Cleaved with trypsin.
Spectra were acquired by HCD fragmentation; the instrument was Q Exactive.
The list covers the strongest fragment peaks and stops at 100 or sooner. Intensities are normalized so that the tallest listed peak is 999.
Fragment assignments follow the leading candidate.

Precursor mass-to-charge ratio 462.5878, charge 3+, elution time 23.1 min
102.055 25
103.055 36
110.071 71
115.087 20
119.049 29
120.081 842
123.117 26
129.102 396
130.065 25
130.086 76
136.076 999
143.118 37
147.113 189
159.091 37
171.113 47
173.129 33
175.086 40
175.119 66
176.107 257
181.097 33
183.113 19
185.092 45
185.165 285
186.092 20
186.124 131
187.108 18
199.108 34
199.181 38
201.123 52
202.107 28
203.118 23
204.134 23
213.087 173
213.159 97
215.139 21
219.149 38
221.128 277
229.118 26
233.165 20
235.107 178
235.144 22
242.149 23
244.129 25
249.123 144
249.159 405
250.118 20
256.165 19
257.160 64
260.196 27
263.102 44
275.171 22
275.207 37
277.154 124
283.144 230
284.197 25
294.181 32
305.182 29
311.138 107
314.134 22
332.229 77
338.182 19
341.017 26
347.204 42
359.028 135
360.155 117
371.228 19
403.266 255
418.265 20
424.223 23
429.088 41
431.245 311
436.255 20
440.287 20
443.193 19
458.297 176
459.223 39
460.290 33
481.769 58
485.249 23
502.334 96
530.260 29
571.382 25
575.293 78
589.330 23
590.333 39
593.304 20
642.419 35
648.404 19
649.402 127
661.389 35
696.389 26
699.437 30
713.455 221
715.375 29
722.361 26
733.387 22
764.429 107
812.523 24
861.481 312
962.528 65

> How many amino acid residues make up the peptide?
It contains 12 residues.

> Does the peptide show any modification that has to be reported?
Modifications to report: none.

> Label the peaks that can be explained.
y(1) +K = 147.113 | y(2) +K = 275.207 | y(3) +G = 332.229 | y(4) +A = 403.266 | y(5) +V = 502.334 | y(6) +F = 649.402 | y(7) +D = 764.429 | y(8) +P = 861.481 | y(8)^2 = 431.245 | y(9) +T = 962.528 | y(9)^2 = 481.769 | b(2) +IY = 277.154 | b(3) +F = 424.223 | y(1)-H2O = 129.102 | y(1)-NH3 = 130.086 | a(2) = 249.159 | internal-VA-CO = 143.118 | internal-VA = 171.113 | internal-TP-H2O = 181.097 | internal-PD-CO = 185.092 | internal-GK = 186.124 | internal-TP = 199.108 | internal-PD = 213.087 | internal-FT-CO = 221.128 | internal-DF-CO = 235.107 | internal-FT = 249.123 | internal-AGK = 257.160 | internal-DF = 263.102 | internal-YF-CO = 283.144 | internal-YF = 311.138 | internal-TPD = 314.134 | internal-PDF = 360.155 | internal-PDFV = 459.223 | internal-PDFVA = 530.260 | Imm-F = 120.081 | Imm-Y = 136.076

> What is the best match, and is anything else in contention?
IYFTPDFVAGKK
Probability correct: 99%